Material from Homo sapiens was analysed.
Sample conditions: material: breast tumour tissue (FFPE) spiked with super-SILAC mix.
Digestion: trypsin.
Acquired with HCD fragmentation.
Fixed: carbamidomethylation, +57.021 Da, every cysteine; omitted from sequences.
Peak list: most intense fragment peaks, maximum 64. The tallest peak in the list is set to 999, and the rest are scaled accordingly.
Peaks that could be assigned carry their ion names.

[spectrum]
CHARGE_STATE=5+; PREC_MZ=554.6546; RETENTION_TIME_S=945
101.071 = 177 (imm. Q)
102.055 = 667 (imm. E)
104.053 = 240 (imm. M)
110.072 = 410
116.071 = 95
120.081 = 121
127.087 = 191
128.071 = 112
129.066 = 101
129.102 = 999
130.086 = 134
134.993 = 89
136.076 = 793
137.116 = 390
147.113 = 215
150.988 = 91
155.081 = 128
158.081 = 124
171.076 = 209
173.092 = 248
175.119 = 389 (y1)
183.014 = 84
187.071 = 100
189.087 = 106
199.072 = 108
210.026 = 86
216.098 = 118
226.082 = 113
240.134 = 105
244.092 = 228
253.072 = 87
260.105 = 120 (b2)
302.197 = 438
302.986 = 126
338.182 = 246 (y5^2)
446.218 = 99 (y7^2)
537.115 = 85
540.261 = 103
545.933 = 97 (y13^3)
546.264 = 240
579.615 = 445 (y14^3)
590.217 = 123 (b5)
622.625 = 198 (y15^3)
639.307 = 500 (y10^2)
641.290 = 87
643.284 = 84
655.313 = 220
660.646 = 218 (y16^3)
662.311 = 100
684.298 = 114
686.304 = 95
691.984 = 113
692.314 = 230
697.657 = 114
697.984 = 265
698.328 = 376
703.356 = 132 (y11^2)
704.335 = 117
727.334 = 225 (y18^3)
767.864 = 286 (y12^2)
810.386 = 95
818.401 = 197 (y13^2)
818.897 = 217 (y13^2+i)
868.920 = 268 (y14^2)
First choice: MQNDTAENETTEKEEKSESRQER [secure]
Mass error: +7.6 ppm
Explained intensity: 36%
Backbone bonds with an ion: 12 of 22
Taxon: Homo sapiens
Precursor neutral mass: 2768.237 Da
Residues whose order the peaks leave open: M1-Q2, N3-T5, A6-E7, E14-K16, S17-E18, S19-E22